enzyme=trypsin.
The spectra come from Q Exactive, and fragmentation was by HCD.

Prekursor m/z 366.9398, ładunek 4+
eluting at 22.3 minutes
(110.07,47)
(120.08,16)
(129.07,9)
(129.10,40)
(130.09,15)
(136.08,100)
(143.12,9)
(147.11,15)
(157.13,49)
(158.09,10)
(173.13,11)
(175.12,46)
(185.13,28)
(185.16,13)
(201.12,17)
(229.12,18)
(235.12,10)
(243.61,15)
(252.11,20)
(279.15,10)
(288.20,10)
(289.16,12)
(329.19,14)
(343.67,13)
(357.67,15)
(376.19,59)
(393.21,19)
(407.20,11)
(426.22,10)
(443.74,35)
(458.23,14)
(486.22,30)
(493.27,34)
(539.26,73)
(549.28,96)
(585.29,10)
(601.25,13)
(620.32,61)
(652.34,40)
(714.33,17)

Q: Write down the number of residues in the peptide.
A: The peptide is 12 residues long.

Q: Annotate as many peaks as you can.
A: imm H at 110.07, imm Y at 136.08, y1-NH3 at 158.09, y1 at 175.12, a2 at 201.12, b2 at 229.12, int. PH at 235.12, int. HN at 252.11, y2 at 289.16, b6^2+ at 357.67, y3 at 376.19, b7^2+ at 407.20, int. PHNH at 486.22, y4 at 539.26, int. PHNHV at 585.29, y5 at 652.34, b6 at 714.33

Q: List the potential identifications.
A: LDPHNHVLYSNR - 99%